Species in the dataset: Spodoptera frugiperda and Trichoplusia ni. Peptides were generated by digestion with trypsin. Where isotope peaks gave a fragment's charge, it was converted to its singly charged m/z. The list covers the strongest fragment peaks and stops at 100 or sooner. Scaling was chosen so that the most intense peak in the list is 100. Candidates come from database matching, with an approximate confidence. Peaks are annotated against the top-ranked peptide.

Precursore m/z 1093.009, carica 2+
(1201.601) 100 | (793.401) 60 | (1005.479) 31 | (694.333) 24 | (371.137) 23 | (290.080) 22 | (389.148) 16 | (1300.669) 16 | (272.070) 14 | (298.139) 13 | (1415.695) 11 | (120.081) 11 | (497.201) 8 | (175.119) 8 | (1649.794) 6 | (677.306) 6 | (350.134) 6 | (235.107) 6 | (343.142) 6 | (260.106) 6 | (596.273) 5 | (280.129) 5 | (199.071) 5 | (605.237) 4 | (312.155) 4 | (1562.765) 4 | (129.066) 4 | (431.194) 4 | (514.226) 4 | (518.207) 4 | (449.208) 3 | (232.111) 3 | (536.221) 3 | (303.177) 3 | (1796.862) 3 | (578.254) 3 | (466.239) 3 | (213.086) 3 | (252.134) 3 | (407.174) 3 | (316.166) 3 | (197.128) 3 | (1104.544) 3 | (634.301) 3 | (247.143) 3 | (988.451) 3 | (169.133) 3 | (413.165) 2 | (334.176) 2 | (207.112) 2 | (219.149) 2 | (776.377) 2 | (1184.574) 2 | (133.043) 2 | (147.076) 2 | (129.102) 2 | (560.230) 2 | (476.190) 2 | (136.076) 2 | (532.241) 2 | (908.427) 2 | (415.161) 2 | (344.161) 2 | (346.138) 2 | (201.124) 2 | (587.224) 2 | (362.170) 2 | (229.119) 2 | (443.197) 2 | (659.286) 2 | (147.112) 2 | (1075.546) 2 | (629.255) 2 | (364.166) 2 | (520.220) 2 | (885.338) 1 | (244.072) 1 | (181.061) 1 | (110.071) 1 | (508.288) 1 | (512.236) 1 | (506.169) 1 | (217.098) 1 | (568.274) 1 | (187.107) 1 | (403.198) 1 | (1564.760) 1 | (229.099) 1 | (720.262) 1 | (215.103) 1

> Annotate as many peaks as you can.
120.081 (imm(F)); 129.066 (int. GA); 133.043 (imm(C(cam))); 136.076 (imm(Y)); 169.133 (int. VP-CO); 175.119 (y1); 187.107 (int. DV-CO); 197.128 (int. VP); 207.112 (int. FS-CO); 213.086 (int. PD); 215.103 (int. DV); 217.098 (int. FS-H2O); 219.149 (int. VF-CO); 229.099 (int. PM); 232.111 (int. C(+57.02)V-CO); 235.107 (int. FS); 247.143 (int. VF); 260.106 (int. C(+57.02)V); 272.070 (b2-H2O); 290.080 (b2); 303.177 (y3); 312.155 (int. DVP); 316.166 (int. VFS-H2O); 334.176 (int. VFS); 350.134 (int. SFD); 362.170 (int. FDV); 371.137 (b3-H2O); 389.148 (b3); 407.174 (int. C(+57.02)VF); 443.197 (int. DVPM); 449.208 (y4-NH3); 466.239 (y4); 497.201 (int. FSFD); 518.207 (b4-H2O); 520.220 (int. PMYGA); 536.221 (b4); 605.237 (b5-H2O); 677.306 (y6-NH3); 694.333 (y6); 776.377 (y7-NH3); 793.401 (y7); 885.338 (b7); 908.427 (y8); 988.451 (y9-NH3); 1005.479 (y9); 1104.544 (y10); 1184.574 (y11-NH3); 1201.601 (y11); 1300.669 (y12); 1415.695 (y13); 1562.765 (y14); 1649.794 (y15); 1796.862 (y16)

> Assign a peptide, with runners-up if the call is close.
EC(+57.02)VFSFDVPVPDVPMYGAR - 99%

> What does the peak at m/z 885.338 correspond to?
Assignment for m/z 885.338: b7, i.e. the first 7 residues (ECVFSFD), charge 1+.

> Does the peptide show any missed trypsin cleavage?
No missed sites.